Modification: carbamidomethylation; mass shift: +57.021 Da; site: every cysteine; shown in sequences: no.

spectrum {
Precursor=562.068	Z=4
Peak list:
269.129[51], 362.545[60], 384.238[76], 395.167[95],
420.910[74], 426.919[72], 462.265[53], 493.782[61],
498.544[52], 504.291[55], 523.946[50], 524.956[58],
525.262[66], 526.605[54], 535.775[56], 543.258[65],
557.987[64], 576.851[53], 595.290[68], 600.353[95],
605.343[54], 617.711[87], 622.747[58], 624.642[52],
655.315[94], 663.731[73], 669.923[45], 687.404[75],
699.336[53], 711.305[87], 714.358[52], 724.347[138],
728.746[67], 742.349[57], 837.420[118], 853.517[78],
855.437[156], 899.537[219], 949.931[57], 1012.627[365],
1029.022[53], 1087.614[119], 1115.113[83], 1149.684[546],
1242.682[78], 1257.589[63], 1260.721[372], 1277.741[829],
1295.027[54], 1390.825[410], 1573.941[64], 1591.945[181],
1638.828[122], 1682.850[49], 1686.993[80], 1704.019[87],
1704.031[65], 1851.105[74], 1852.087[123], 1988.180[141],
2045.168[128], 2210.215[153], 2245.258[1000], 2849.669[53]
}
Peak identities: {"y7+": 899.537, "y8+": 1012.627, "y9+": 1149.684, "y10+": 1277.741, "y11+": 1390.825, "y14+": 1704.031, "y15+": 1851.105, "y15+++": 617.711, "y16+": 1988.180, "y17+": 2045.168, "y18++": 1087.614, "b4+": 395.167, "b6+": 655.315, "b7+": 742.349, "b8+": 855.437, "y4-NH3+": 543.258, "y10-NH3+": 1260.721, "y11-NH3++": 687.404, "y14-NH3+": 1686.993, "b7-H2O+": 724.347, "b8-H2O+": 837.420, "a7+": 714.358, "parent+": 2245.258, "int. IRN": 384.238}
Possible sequences: {"AEGHFLSILQHLLLIRNDR": "99%"}
Modifications: none
Stretches of unproven order: L13-R19

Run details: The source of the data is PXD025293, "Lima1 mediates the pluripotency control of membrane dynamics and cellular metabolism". Organism: Mus musculus. The sample: treatment: proximity-dependent biotinylation of Lima1 interactors; extract: anti-biotin antibody enrichment of biotinylated peptides. Protease used: trypsin. Tandem mass spectra were obtained on timsTOF Pro. Peaks come from MaxQuant's processed lists, in which most multiply charged fragments are given as 1+.